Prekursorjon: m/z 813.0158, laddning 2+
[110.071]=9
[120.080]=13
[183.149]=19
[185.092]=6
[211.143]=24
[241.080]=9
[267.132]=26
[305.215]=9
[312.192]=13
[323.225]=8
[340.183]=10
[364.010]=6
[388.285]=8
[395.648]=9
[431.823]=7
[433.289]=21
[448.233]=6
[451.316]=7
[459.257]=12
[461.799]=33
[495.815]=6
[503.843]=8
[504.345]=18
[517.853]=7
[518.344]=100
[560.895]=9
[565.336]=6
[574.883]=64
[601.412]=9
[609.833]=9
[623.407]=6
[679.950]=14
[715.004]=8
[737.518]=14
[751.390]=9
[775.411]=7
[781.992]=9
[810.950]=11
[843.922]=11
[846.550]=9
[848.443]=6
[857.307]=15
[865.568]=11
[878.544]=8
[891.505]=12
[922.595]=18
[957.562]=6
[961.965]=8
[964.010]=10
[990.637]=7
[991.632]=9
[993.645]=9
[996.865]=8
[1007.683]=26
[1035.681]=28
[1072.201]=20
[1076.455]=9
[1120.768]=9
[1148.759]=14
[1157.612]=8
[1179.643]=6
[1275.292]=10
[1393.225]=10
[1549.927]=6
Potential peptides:
1) (tmtpro)-K(tmtpro)QGLLPLTF (confident)
Calculated mass: 1624.0209 Da; Intensity explained: 44%; Bonds covered: 7 of 8; Protein's organism: Homo sapiens; Precursor neutral mass: 1624.017 Da; Cleavage: one end was not made by the enzyme
Ion assignments:
| m/z | ion |
|---|---|
| 120.080 | imm(F) |
| 267.132 | y2 |
| 305.215 | cleaved tag |
| 312.192 | int(PLT) |
| 459.257 | y4-H2O |
| 518.344 | b4²⁺ |
| 574.883 | b5²⁺ |
| 623.407 | b6²⁺ |
| 679.950 | b7²⁺ |
| 737.518 | b1 |
| 865.568 | b2 |
| 922.595 | b3 |
| 1007.683 | a4 |
| 1035.681 | b4 |
| 1120.768 | a5 |
| 1148.759 | b5 |

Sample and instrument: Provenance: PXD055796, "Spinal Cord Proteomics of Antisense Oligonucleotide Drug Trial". The sample material stems from Homo sapiens. Recorded for this sample: run type: fraction series; material: spinal cord tissue; extract: high-pH reversed-phase peptide fraction; fraction: 43. Proteins were subjected to digestion with trypsin. MS2 spectra: HCD, acquired on Orbitrap Astral.